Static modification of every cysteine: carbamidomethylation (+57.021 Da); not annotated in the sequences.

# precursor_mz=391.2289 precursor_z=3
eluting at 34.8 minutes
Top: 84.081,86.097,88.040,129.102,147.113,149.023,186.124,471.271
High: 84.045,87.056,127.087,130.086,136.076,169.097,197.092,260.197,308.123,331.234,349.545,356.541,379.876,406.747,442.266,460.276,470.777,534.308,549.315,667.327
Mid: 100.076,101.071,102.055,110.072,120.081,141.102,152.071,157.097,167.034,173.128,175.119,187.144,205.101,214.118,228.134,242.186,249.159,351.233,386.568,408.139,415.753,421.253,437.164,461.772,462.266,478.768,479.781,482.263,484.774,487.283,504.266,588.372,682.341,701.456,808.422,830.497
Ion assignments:
* 84.045 = immonium E-H2O
* 84.081 = immonium K-NH3
* 86.097 = immonium L/I
* 87.056 = a1+
* 101.071 = immonium Q
* 102.055 = immonium E
* 129.102 = y1-H2O+
* 130.086 = y1-NH3+
* 147.113 = y1+
* 186.124 = a2+
* 197.092 = b2-NH3+
* 214.118 = b2+
* 228.134 = int VQ
* 242.186 = y2-H2O+
* 260.197 = y2+
* 331.234 = y3+
* 351.233 = y6++
* 406.747 = y7-H2O++
* 415.753 = y7++
* 442.266 = y4-H2O+
* 460.276 = y4+
* 470.777 = y8-H2O++
* 471.271 = y8-NH3++
* 479.781 = y8++
* 588.372 = y5+
* 701.456 = y6+
* 830.497 = y7+
Candidate: NVQELKEAIK
Match confidence: 99%
Calculated mass: 1170.6608 Da
Matched intensity: 58%
Protein: Collagen alpha-1(VI) chain (COL6A1, P12109)
Protein's organism: Homo sapiens
Residues whose order the peaks leave open: N1-V2

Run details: The sample under study is from Homo sapiens. Recorded for this sample: material: healthy skin; clinical group: healthy volunteer. Cleavage enzyme: trypsin. The peptide ions were fragmented by HCD; the mass spectrometer was Q Exactive.